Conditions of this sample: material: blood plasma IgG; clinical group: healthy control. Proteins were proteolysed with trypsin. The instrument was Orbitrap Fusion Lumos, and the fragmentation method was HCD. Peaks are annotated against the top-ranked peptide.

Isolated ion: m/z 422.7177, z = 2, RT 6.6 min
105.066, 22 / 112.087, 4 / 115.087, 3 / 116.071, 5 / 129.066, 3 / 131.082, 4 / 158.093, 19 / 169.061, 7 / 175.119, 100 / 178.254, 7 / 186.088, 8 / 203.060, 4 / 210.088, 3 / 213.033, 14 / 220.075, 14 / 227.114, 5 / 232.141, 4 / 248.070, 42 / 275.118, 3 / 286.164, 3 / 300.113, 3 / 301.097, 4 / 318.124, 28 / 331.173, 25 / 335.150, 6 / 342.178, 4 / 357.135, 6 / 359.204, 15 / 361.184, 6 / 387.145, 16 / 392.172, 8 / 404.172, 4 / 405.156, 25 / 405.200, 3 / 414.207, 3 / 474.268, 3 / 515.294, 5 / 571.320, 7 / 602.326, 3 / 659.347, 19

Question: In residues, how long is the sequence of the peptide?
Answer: 9 amino acid residues.

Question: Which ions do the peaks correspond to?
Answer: 112.087 immonium R-NH3 | 158.093 a(2) | 169.061 b(2)-NH3 | 175.119 y(1) | 186.088 b(2) | 342.178 y(3)-NH3 | 359.204 y(3) | 414.207 parent-NH3++ | 515.294 y(5) | 602.326 y(6) | 659.347 y(7)

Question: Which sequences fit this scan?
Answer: GQGSGVPSR (0.98)